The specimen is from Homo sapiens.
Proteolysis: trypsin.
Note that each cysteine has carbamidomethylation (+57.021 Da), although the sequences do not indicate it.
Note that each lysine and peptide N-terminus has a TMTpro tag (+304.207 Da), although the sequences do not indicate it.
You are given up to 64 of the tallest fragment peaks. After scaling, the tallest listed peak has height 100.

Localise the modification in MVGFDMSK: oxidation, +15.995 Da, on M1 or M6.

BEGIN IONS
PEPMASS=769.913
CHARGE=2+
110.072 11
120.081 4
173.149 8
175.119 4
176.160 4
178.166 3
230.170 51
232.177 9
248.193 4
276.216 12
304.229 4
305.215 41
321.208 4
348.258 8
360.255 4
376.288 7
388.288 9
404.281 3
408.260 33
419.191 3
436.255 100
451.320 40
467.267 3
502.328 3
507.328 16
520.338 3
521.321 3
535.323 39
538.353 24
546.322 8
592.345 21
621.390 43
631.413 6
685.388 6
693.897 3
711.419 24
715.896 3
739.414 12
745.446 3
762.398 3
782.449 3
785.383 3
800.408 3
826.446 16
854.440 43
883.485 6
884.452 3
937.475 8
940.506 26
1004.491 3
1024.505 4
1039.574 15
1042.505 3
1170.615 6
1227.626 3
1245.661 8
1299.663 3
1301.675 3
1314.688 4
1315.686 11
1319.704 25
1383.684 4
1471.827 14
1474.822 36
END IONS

It is M6, and not M1, that fits b1 at 436.255, b2 at 535.323 and b5 at 854.440. The modification is located at M6, i.e. MVGFDM[Oxidation]SK.

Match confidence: 99%
Fragment assignments: imm F 120.081, tag ion 305.215, a1 408.260, internal VGFD 419.191, b1 436.255, y1 451.320, a2 507.328, y2-H2O 520.338, y2-NH3 521.321, b2 535.323, y2 538.353, b3 592.345, y3-CH4SO 621.390, y3 685.388, a4 711.419, b4 739.414, y4 800.408, a5 826.446, b5 854.440, y5-CH4SO 883.485, b6-CH4SO 937.475, y6-CH4SO 940.506, b7-CH4SO 1024.505, y7-CH4SO 1039.574